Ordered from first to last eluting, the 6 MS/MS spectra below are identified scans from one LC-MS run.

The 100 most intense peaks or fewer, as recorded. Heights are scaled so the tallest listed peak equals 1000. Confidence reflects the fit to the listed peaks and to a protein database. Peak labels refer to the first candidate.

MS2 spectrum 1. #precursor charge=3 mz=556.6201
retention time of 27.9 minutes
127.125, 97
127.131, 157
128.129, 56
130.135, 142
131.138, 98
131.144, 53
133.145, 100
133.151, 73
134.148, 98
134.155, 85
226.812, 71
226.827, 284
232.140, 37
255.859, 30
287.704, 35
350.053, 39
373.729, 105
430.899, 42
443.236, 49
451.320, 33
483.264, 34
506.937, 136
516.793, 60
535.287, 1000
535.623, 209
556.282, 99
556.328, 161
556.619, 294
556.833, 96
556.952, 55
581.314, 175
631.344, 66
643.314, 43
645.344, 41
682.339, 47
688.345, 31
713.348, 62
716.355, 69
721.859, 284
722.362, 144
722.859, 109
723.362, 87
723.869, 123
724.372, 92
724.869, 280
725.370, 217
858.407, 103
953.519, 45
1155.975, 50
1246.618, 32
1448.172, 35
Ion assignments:
- 232.140: y2+ +GR
- 287.704: b2++ +(tmtpro)-LR
- 373.729: b4++ +GD
- 516.793: b7++ +NTA
- 581.314: b8++ +E
- 645.344: b9++ +Q
- 443.236: y4-CH4SO+
- 643.314: y6-CH4SO+
- 858.407: y8-CH4SO+
- 535.287: prec-CH4SO+++
- 556.619: prec+++
- 127.125: tag reporter
- 127.131: tag reporter
- 128.129: tag reporter
- 130.135: tag reporter
- 131.138: tag reporter
- 131.144: tag reporter
- 133.145: tag reporter
- 133.151: tag reporter
- 134.148: tag reporter
- 134.155: tag reporter
- 535.623: prec-CH4SO+++ isotope
- 556.952: prec+++ isotope
Top hit: (tmtpro)-LRGDNTAEQM(ox)GR
Match confidence: very likely
Mass error: +0.2 ppm

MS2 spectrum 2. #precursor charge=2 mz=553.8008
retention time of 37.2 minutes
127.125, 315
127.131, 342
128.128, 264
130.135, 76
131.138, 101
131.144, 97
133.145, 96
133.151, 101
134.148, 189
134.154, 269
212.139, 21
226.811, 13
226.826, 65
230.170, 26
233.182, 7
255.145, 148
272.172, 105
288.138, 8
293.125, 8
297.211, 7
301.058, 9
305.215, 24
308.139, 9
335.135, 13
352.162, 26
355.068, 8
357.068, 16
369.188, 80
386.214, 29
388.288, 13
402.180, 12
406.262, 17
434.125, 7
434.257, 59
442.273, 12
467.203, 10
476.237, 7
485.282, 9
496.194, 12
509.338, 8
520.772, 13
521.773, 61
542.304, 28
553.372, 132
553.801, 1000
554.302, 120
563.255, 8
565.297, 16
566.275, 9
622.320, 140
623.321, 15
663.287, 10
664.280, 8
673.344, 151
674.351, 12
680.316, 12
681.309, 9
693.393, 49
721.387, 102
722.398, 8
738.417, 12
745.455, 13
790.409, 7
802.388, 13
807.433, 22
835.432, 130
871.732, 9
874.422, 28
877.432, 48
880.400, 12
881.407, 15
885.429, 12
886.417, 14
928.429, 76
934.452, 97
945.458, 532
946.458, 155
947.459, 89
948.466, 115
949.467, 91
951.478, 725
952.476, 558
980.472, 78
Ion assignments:
- 272.172: y2+ +PR
- 386.214: y3+ +N
- 485.282: y4+ +V
- 542.304: y5+ +G
- 673.344: y6+ +M
- 434.257: b1+ +(tmtpro)-E
- 565.297: b2+ +M
- 622.320: b3+ +G
- 721.387: b4+ +V
- 835.432: b5+ +N
- 255.145: y2-NH3+
- 369.188: y3-NH3+
- 406.262: a1+
- 693.393: a4+
- 807.433: a5+
- 553.801: prec++
- 288.138: internal MGV
- 402.180: internal MGVN
- 305.215: cleaved tag
- 127.125: tag reporter
- 127.131: tag reporter
- 128.128: tag reporter
- 130.135: tag reporter
- 131.138: tag reporter
- 131.144: tag reporter
- 133.145: tag reporter
- 133.151: tag reporter
- 134.148: tag reporter
- 134.154: tag reporter
- 554.302: prec++ isotope
- 623.321: b3+ isotope
- 674.351: y6+ isotope
Top hit: (tmtpro)-EMGVNPR
Match confidence: near certain
Mass error: -0.4 ppm

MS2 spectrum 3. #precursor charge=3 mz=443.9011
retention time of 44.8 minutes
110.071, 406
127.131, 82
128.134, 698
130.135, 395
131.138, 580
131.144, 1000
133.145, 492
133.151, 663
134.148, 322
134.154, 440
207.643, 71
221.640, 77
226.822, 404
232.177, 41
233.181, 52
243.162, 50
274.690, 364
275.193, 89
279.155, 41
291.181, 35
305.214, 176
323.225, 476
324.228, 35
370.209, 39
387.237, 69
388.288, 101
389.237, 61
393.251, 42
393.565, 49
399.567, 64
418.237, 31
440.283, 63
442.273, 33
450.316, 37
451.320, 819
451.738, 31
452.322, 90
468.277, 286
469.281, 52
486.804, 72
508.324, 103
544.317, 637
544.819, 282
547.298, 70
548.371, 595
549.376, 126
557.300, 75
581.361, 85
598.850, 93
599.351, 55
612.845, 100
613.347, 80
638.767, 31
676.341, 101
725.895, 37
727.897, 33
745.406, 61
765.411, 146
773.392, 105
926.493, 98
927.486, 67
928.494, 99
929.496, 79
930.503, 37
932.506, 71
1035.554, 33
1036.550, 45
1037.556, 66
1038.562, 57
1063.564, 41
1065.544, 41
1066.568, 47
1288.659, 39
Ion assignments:
- 547.298: y4+
- 676.341: y5+ +E
- 773.392: y6+ +P
- 442.273: b1+ +(tmtpro)-H
- 221.640: b1++
- 557.300: b2+ +D
- 279.155: b2++
- 110.071: imm H
- 305.214: cleaved tag
- 127.131: tag reporter
- 128.134: tag reporter
- 130.135: tag reporter
- 131.138: tag reporter
- 131.144: tag reporter
- 133.145: tag reporter
- 133.151: tag reporter
- 134.148: tag reporter
- 134.154: tag reporter
Top hit: (tmtpro)-HDPESWVR
Match confidence: very likely
Mass error: +1.3 ppm

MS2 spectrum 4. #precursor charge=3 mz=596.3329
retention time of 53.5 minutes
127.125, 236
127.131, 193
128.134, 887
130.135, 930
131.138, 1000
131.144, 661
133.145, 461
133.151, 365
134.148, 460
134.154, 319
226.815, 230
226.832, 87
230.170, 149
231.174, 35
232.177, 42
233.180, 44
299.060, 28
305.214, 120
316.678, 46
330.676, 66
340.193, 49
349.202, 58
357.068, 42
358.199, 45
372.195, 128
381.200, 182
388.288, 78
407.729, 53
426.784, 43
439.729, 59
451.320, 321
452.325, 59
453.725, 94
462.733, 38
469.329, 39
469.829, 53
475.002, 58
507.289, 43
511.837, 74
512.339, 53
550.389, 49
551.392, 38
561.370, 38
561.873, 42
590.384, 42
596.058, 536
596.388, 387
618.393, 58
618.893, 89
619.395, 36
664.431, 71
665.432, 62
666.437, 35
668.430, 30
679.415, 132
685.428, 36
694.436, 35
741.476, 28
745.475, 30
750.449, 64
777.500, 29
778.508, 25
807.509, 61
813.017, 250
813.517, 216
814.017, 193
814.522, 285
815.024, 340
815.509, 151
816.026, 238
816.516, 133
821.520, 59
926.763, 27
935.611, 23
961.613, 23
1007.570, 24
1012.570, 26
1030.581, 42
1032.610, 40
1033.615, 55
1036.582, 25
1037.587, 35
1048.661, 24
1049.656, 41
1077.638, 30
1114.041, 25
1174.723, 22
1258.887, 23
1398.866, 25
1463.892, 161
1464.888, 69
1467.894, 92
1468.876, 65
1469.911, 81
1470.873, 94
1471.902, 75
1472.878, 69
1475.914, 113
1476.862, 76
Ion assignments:
- 451.320: y1+ +K(tmtpro)
- 679.415: y3+ +PM
- 750.449: y4+ +A
- 330.676: b3++ +(tmtpro)-AM(ox)H
- 381.200: b4++ +T
- 462.733: b5++ +Y
- 372.195: b4-H2O++
- 453.725: b5-H2O++
- 305.214: cleaved tag
- 127.125: tag reporter
- 127.131: tag reporter
- 128.134: tag reporter
- 130.135: tag reporter
- 131.138: tag reporter
- 131.144: tag reporter
- 133.145: tag reporter
- 133.151: tag reporter
- 134.148: tag reporter
- 134.154: tag reporter
- 452.325: y1+ isotope
Top hit: (tmtpro)-AM(ox)HTYLAPMK(tmtpro)
Match confidence: very likely
Mass error: +0.1 ppm

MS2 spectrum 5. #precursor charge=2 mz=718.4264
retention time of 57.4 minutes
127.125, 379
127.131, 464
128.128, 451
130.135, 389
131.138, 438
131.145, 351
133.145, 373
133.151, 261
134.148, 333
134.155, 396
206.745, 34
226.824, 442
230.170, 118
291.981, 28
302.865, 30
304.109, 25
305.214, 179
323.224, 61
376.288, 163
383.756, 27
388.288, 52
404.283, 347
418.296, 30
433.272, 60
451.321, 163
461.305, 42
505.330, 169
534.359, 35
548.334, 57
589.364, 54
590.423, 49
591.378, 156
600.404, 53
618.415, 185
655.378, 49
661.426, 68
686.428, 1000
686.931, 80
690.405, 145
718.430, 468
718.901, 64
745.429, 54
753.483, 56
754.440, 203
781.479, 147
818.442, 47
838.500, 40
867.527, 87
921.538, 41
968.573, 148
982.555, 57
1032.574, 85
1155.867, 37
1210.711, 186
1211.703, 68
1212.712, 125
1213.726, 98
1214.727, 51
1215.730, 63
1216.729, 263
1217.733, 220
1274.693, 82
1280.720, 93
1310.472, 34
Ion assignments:
- 451.321: y1+ +K(tmtpro)
- 655.378: y3+ +GM(ox)
- 818.442: y4+ +Y
- 1032.574: y6+ +TI
- 404.283: b1+ +(tmtpro)-V
- 505.330: b2+ +T
- 618.415: b3+ +I
- 781.479: b4+ +Y
- 838.500: b5+ +G
- 534.359: y2-CH4SO+
- 591.378: y3-CH4SO+
- 754.440: y4-CH4SO+
- 867.527: y5-CH4SO+
- 968.573: y6-CH4SO+
- 600.404: b3-H2O+
- 921.538: b6-CH4SO+
- 376.288: a1+
- 590.423: a3+
- 753.483: a4+
- 686.428: prec-CH4SO++
- 718.430: prec++
- 305.214: cleaved tag
- 127.125: tag reporter
- 127.131: tag reporter
- 128.128: tag reporter
- 130.135: tag reporter
- 131.138: tag reporter
- 131.145: tag reporter
- 133.145: tag reporter
- 133.151: tag reporter
- 134.148: tag reporter
- 134.155: tag reporter
- 686.931: prec-CH4SO++ isotope
Top hit: (tmtpro)-VTIYGM(ox)K(tmtpro)
Match confidence: near certain
Mass error: -1.3 ppm

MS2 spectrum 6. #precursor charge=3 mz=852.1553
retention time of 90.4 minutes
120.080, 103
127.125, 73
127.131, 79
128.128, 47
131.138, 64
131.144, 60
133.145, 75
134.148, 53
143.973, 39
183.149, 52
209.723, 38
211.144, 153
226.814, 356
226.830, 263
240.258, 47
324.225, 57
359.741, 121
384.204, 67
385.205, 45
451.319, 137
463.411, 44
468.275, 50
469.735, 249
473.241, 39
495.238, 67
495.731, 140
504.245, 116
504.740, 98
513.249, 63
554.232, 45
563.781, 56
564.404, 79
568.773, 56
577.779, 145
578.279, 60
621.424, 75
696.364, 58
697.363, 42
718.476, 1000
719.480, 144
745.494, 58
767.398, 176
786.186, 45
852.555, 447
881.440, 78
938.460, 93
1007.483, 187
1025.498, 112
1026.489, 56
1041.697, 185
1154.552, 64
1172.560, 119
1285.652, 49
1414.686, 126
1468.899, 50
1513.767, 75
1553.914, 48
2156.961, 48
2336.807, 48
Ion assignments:
- 451.319: y1+ +K(tmtpro)
- 564.404: y2+ +I
- 621.424: y3+ +G
- 718.476: y4+ +P
- 359.741: y4++
- 1041.697: y7+ +PLL
- 468.275: b1+ +(tmtpro)-Y
- 696.364: b4+ +GGN
- 767.398: b5+ +A
- 881.440: b6+ +N
- 938.460: b7+ +G
- 1025.498: b8+ +S
- 1172.560: b9+ +F
- 1285.652: b10+ +L
- 1414.686: b11+ +E
- 1513.767: b12+ +V
- 1007.483: b8-H2O+
- 1154.552: b9-H2O+
- 183.149: internal PL-CO
- 211.144: internal PL
- 324.225: internal PLL
- 120.080: imm F
- 127.125: tag reporter
- 127.131: tag reporter
- 128.128: tag reporter
- 131.138: tag reporter
- 131.144: tag reporter
- 133.145: tag reporter
- 134.148: tag reporter
- 697.363: b4+ isotope
- 719.480: y4+ isotope
Top hit: (tmtpro)-YGGNANGSFLEVPLLPGIK(tmtpro)
Match confidence: near certain
Mass error: -0.4 ppm

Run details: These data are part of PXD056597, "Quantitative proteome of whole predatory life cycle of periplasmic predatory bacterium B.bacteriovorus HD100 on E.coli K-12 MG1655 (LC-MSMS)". In terms of species, the sample is from Bdellovibrio bacteriovorus HD100. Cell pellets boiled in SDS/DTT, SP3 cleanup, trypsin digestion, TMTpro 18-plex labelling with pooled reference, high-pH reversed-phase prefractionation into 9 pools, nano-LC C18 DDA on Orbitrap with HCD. The sample: strain: HD100 and K-12 MG1655; material: cell pellet; genotype: wild type; medium: Ca/HEPES buffer. Proteins were proteolysed with trypsin. Instrument = Orbitrap Fusion Lumos.